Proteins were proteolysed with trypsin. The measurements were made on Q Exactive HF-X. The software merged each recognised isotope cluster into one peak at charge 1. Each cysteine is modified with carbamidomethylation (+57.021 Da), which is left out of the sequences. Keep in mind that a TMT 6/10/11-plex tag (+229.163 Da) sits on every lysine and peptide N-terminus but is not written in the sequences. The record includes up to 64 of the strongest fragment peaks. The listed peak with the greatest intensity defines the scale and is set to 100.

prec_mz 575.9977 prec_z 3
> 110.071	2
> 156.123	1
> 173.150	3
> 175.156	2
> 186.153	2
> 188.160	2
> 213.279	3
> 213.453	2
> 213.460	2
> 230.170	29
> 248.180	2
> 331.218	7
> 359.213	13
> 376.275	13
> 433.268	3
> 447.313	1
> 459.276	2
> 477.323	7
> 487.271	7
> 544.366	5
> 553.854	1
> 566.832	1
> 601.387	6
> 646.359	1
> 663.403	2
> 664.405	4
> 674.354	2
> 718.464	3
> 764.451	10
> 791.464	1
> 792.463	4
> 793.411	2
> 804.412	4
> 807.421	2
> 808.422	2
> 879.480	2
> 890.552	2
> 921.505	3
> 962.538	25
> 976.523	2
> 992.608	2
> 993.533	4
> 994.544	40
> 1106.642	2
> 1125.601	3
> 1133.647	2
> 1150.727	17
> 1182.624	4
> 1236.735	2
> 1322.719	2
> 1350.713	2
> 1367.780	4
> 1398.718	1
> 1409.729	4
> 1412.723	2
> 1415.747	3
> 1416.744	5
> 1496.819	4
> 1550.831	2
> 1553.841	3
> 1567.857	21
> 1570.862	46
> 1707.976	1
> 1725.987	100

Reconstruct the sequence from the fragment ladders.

For precursor m/z 575.9977 and charge 3+: neutral mass 1724.971 Da.

Beginning at water plus a proton (19.018), read the y ions from the C-terminus:
y1 376.275: +357.257 = K(+229.16)
y2 447.313: +71.038 = A
y3 544.366: +97.053 = P
y4 601.387: +57.021 = G
y5 764.451: +163.064 = Y
y6 879.480: +115.029 = D
y7 1236.735: +357.255 = K(+229.16)
y8 1367.780: +131.045 = M
The whole peptide (MH+) lies 358.20 above the last y ion, matching E with the terminal +229.16

b ladder as read from the N-terminus, with a proton (1.007) as the base:
b1 359.213: +358.206 = E with the terminal +229.16
b(n) 962.538: +603.325 = a gap that this step does not resolve
b(n) 1125.601: +163.063 = Y
b(n) 1182.624: +57.023 = G
b(n) 1350.713: +168.089 = a mass that would fit A + P
From the final b ion to the whole peptide (MH+ minus water): 357.25 = K(+229.16)

The matching peptide is EMKDYGPAK; 1724.974 Da is its calculated mass.

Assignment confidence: 0.99
Annotation:
- intact tag, 230.170
- a1, 331.218
- b1, 359.213
- y1, 376.275
- y2, 447.313
- y3, 544.366
- y4, 601.387
- y5, 764.451
- y6, 879.480
- b4, 962.538
- b5, 1125.601
- b6, 1182.624
- y7, 1236.735
- a8, 1322.719
- b8, 1350.713
- y8, 1367.780
- parent, 1725.987